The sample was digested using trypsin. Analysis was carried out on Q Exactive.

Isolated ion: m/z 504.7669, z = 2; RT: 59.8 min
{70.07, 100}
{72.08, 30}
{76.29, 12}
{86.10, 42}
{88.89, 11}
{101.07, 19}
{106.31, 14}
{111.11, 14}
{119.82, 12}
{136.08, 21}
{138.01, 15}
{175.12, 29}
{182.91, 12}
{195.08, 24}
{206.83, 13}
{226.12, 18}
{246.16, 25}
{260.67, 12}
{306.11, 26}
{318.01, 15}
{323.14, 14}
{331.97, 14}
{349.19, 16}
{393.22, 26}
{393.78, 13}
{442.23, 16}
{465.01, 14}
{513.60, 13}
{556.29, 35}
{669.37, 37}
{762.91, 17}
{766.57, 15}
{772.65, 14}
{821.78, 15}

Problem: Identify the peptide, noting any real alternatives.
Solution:
* NPQLYFAR (prob. 0.99)

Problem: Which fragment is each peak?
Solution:
imm P	70.07
imm L/I	86.10
y5	669.37
y4	556.29
y1	175.12
y3	393.22
y2	246.16
b2-NH3	195.08
imm Y	136.08
imm Q	101.07
internal PQ	226.12
b3-NH3	323.14

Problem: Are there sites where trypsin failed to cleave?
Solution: None were missed.

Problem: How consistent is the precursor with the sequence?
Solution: Error +0.4 ppm vs. calculated m/z 504.7667.